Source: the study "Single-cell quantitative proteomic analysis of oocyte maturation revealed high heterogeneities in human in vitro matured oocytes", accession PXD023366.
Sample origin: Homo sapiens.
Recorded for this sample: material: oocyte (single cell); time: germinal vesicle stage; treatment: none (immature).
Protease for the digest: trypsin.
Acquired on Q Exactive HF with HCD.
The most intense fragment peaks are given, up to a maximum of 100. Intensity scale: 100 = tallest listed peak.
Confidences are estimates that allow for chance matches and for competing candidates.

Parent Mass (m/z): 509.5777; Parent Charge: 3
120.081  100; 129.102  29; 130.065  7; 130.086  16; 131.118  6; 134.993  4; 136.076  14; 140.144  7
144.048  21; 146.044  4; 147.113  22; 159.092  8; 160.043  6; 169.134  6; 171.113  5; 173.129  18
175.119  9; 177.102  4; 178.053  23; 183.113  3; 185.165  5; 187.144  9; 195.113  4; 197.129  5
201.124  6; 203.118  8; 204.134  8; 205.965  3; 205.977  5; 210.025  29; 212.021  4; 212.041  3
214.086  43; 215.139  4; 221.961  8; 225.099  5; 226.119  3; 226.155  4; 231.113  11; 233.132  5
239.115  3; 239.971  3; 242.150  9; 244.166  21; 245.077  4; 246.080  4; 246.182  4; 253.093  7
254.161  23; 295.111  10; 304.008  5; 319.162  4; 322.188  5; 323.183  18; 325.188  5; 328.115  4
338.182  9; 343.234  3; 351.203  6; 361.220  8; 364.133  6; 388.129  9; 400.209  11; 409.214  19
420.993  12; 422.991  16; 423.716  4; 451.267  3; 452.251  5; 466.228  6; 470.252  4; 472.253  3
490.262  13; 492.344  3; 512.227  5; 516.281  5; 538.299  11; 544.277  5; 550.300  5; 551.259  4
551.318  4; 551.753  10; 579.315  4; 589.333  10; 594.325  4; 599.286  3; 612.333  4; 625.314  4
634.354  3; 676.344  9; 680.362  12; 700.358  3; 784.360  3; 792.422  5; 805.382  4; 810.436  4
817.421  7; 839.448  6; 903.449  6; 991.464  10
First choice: FM(+15.99)LQWESHTFGK
ID confidence: 99%
Modified residues: oxidation on M2 | Calculated mass: 1525.7024 Da | Precursor error: +5.8 ppm | Precursor neutral mass: 1525.711 Da
Ion assignments:
ion	m/z
y1	147.113
y2	204.134
y3	351.203
y4	452.251
y6	676.344
y7	805.382
y8	991.464
b2	295.111
y1-H2O	129.102
y1-NH3	130.086
y9-H2O 2+	551.259
y9-NH3 2+	551.753
b2-CH4SO	231.113
b4-CH4SO	472.253
imm. F	120.081
imm. W	159.092
Further peaks fit a co-eluting peptide: SLHTLFGDK, charge 2, m/z 509.27; its peaks: b2 201.124, y3 319.162, b3 338.182, y4 466.228, y5 579.315, y6 680.362, y7 817.421